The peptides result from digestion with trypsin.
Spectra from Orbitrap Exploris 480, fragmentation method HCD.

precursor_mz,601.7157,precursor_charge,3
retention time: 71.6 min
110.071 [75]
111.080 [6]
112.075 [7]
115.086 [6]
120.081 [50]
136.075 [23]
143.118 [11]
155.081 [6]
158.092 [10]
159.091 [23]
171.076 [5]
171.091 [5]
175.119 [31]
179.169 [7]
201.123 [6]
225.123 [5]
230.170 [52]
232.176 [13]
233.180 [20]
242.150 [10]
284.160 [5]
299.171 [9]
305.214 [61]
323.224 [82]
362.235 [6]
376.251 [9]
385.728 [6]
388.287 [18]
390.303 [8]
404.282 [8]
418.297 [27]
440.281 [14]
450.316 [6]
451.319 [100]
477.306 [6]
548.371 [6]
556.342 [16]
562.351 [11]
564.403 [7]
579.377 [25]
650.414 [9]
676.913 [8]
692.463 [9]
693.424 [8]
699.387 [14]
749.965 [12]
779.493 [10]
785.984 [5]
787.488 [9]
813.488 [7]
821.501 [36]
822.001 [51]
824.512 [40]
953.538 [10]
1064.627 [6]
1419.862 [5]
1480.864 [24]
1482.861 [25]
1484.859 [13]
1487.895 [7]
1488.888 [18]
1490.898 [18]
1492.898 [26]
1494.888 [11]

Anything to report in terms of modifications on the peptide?
Yes, it is modified: a TMTpro tag on the N-terminus, a TMTpro tag on K2 and a TMTpro tag on K8.

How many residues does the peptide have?
Residue count: 8.

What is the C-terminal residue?
K, that is, lysine.

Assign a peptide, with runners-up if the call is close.
[TMTpro]-LK[TMTpro]CASLQK[TMTpro], high, 99%

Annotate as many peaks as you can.
mz,ion
305.214,whole tag
390.303,a1
418.297,b1
451.319,y1
477.306,b3^2
556.342,b5^2
562.351,y2-NH3
579.377,y2
676.913,b7^2
692.463,y3
693.424,y7^2
779.493,y4
953.538,y6

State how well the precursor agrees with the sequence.
A theoretical m/z of 601.7163 puts the error at -0.9 ppm.

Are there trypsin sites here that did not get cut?
1, namely after K2.